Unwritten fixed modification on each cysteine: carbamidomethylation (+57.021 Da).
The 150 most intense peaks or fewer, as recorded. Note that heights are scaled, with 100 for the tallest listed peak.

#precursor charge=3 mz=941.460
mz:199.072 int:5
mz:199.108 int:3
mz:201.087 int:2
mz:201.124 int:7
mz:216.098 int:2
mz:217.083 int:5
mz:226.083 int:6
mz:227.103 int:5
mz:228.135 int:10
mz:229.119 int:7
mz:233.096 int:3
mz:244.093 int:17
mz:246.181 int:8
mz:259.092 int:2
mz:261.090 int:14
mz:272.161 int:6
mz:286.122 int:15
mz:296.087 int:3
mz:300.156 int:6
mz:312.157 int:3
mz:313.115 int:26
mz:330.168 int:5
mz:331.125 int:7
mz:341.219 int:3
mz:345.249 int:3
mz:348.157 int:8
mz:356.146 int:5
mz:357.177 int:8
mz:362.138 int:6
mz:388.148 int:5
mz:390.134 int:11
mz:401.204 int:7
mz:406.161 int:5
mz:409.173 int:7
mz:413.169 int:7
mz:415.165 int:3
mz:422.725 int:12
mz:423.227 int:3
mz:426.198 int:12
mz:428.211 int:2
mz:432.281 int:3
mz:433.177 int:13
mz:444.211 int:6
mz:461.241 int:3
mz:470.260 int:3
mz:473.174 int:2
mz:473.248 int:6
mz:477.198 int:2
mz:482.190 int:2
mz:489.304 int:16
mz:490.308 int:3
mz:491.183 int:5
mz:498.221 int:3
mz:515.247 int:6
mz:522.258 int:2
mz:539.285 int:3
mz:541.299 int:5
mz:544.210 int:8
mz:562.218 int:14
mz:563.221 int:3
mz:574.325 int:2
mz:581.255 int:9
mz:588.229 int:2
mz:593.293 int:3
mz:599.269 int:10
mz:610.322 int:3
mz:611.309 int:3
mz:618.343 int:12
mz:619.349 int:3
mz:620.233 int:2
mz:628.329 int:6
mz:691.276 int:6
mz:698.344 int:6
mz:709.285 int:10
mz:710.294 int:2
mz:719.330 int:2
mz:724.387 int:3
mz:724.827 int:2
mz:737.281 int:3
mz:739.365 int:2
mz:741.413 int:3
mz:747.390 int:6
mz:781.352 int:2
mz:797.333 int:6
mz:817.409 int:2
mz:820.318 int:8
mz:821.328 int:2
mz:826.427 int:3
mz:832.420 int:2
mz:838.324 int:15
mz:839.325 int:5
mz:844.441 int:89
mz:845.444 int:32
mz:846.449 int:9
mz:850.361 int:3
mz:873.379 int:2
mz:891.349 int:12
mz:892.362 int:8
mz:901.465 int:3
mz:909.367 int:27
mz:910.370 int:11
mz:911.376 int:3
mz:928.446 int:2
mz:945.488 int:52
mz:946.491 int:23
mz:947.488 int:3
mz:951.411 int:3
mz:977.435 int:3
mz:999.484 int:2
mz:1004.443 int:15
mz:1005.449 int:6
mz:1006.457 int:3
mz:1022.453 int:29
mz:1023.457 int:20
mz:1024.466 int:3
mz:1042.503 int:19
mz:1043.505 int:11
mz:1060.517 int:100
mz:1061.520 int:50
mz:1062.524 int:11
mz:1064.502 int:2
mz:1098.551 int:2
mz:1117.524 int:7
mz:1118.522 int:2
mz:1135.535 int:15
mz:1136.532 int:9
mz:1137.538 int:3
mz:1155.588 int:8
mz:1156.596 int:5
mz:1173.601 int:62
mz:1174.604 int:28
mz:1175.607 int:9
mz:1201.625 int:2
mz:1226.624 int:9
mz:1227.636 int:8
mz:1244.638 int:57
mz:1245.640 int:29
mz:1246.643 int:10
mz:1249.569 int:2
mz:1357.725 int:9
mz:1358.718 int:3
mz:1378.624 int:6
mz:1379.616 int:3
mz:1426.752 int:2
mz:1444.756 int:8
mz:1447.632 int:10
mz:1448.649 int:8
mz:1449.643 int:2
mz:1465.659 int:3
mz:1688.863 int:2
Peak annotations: 246.181 [y2 +VK]; 345.249 [y3 +V]; 432.281 [y4 +S]; 489.304 [y5 +G]; 618.343 [y6 +E]; 747.390 [y7 +E]; 844.441 [y8 +P]; 422.725 [y8^2]; 945.488 [y9 +T]; 473.248 [y9^2]; 1060.517 [y10 +D]; 1173.601 [y11 +I]; 1244.638 [y12 +A]; 1357.725 [y13 +L]; 1444.756 [y14 +S]; 433.177 [b4]; 562.218 [b5 +E]; 709.285 [b6 +F]; 838.324 [b7 +E]; 909.367 [b8 +A]; 1022.453 [b9 +L]; 1135.535 [b10 +L]; 1249.569 [b11 +N]; 1378.624 [b12 +E]; 1465.659 [b13 +S]; 826.427 [y8-H2O]; 1042.503 [y10-H2O]; 1155.588 [y11-H2O]; 1226.624 [y12-H2O]; 1426.752 [y14-H2O]; 286.122 [b3-H2O]; 415.165 [b4-H2O]; 544.210 [b5-H2O]; 691.276 [b6-H2O]; 820.318 [b7-H2O]; 891.349 [b8-H2O]; 1004.443 [b9-H2O]; 1117.524 [b10-H2O]; 1447.632 [b13-H2O]; 199.072 [internal ES-H2O]; 199.108 [internal TP]; 201.087 [internal EA]; 201.124 [internal SL]; 216.098 [internal NE-CO]; 217.083 [internal ES]; 226.083 [internal NE-H2O]; 227.103 [internal PE]; 228.135 [internal LN]; 229.119 [internal ID]; 233.096 [internal TM]; 244.093 [internal NE]; 259.092 [internal EE]; 261.090 [internal ME]; 272.161 [internal SLA]; 300.156 [internal AID]; 312.157 [internal ESL-H2O]; 313.115 [internal NES-H2O]; 330.168 [internal ESL]; 331.125 [internal NES]; 341.219 [internal LLN]; 348.157 [internal FEA]; 356.146 [internal PEE]; 357.177 [internal LNE]; 362.138 [internal TME]; 388.148 [internal EEF-H2O]; 390.134 [internal MEE]; 401.204 [internal ESLA]; 406.161 [internal EEF]; 413.169 [internal PEEG]; 444.211 [internal LNES]; 461.241 [internal FEAL]; 470.260 [internal LLNE]; 477.198 [internal EFEA]; 491.183 [internal TMEE]; 599.269 [internal PEEGSV]; 423.227 [y8^2 M+1]; 490.308 [y5 M+1]; 563.221 [b5 M+1]; 619.349 [y6 M+1]; 710.294 [b6 M+1]; 821.328 [b7-H2O M+1]; 839.325 [b7 M+1]; 845.444 [y8 M+1]; 846.449 [y8 M+2]; 910.370 [b8 M+1]; 911.376 [b8 M+2]; 946.491 [y9 M+1]; 947.488 [y9 M+2]; 1005.449 [b9-H2O M+1]; 1006.457 [b9-H2O M+2]; 1023.457 [b9 M+1]; 1024.466 [b9 M+2]; 1043.505 [y10-H2O M+1]; 1061.520 [y10 M+1]; 1062.524 [y10 M+2]; 1118.522 [b10-H2O M+1]; 1136.532 [b10 M+1]; 1137.538 [b10 M+2]; 1156.596 [y11-H2O M+1]; 1174.604 [y11 M+1]; 1175.607 [y11 M+2]; 1227.636 [y12-H2O M+1]; 1245.640 [y12 M+1]; 1246.643 [y12 M+2]; 1358.718 [y13 M+1]; 1379.616 [b12 M+1]
Proposed sequence: ATMEEFEALLNESLAIDTPEEGSVVK - secure
Mods: none
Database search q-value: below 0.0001
Source protein: 30S ribosomal protein S1 (Pden_3786, A1B8K8)
Protein positions: 17-42
Organism: Paracoccus denitrificans
Residues whose order the peaks leave open: A1-E4, V25-K26

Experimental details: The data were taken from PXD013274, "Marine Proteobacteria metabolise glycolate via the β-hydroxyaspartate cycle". The material is from Paracoccus denitrificans PD1222. The sample: strain: PD1222; material: cells; time: mid-exponential phase; extract: SDS lysate, tryptic peptides (SP3). Digestion of the proteins employed trypsin. Instrument of acquisition: Q Exactive.